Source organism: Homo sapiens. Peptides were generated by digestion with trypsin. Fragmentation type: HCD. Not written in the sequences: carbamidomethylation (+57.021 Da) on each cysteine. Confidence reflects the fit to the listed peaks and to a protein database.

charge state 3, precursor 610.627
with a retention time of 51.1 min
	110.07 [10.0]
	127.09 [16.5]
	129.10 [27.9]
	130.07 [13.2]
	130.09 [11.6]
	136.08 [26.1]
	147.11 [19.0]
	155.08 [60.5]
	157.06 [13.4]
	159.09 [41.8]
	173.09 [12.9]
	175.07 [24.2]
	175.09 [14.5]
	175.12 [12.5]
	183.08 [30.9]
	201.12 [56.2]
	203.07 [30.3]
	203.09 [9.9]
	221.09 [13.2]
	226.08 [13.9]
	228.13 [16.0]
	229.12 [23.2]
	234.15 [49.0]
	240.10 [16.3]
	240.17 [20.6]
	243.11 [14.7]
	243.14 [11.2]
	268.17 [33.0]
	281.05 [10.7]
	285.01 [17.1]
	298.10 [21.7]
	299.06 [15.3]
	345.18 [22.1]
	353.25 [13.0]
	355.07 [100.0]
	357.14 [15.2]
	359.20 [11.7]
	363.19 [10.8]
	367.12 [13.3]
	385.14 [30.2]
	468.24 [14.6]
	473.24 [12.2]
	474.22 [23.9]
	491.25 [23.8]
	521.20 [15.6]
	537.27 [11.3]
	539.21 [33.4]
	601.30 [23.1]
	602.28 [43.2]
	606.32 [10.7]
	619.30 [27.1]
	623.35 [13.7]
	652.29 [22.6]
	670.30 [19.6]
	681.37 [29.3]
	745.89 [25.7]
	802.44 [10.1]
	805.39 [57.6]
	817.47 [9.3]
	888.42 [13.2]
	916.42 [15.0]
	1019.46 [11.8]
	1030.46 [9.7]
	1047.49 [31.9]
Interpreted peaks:
m/z 147.11: y1 +K
m/z 234.15: y2 +S
m/z 363.19: y3 +E
m/z 491.25: y4 +Q
m/z 619.30: y5 +Q
m/z 805.39: y6 +W
m/z 1047.49: y8 +NQ
m/z 670.30: b7
m/z 129.10: y1-H2O
m/z 130.09: y1-NH3
m/z 345.18: y3-H2O
m/z 473.24: y4-H2O
m/z 474.22: y4-NH3
m/z 601.30: y5-H2O
m/z 602.28: y5-NH3
m/z 916.42: y7-NH3
m/z 1030.46: y8-NH3
m/z 183.08: b2-H2O
m/z 298.10: b3-H2O
m/z 385.14: b4-H2O
m/z 539.21: b6-H2O
m/z 652.29: b7-H2O
m/z 173.09: a2
m/z 127.09: internal-PG-CO
m/z 155.08: internal-PG
m/z 175.07: internal-N[Deamidated]S-CO
m/z 203.07: internal-N[Deamidated]S
m/z 228.13: internal-IN
m/z 243.11: internal-NQ
m/z 268.17: internal-PGI
m/z 357.14: internal-N[Deamidated]SPG
m/z 623.35: internal-PGIINQ
m/z 159.09: immonium W
Candidate sequences:
- EAN[Deamidated]SPGIINQWQQESK - 99%
PTMs: deamidation on N3
Chemical formula: C78H120N22O29
Share of listed intensity explained: 59%
From protein: Protein Smaug homolog 1 (SAMD4A, Q9UPU9)
Neutral mass: 1828.859 Da